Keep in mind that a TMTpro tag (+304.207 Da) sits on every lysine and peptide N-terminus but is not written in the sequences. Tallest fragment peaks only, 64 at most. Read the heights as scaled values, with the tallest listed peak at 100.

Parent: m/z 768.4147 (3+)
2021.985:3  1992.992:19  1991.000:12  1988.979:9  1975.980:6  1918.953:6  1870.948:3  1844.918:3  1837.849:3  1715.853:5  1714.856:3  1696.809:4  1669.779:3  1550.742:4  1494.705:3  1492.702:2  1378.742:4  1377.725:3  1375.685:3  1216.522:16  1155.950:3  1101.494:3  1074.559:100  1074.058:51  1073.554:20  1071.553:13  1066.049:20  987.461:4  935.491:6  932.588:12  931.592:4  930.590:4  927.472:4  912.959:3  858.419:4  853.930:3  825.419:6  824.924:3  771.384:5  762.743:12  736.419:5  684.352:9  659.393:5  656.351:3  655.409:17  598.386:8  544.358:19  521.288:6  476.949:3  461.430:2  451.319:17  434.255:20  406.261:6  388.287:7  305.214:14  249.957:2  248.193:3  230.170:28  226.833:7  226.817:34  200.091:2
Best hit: ESYSSENDKGFK (very strong, 99%)
Error: -1.7 ppm
Backbone bonds with an ion: 11 of 11
Neutral mass: 2302.222 Da
Order not shown by the fragments: none
Fragment annotation: 451.319 -> y1 | 598.386 -> y2 | 655.409 -> y3 | 544.358 -> y4^2 | 935.491 -> y11^2 | 434.255 -> b1 | 521.288 -> b2 | 684.352 -> b3 | 771.384 -> b4 | 858.419 -> b5 | 987.461 -> b6 | 1101.494 -> b7 | 1216.522 -> b8 | 824.924 -> b9^2 | 406.261 -> a1 | 656.351 -> a3 | 762.743 -> parent-17^3 | 305.214 -> tag ion

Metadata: Proteolysis was carried out with trypsin. Instrument: Orbitrap Fusion Lumos.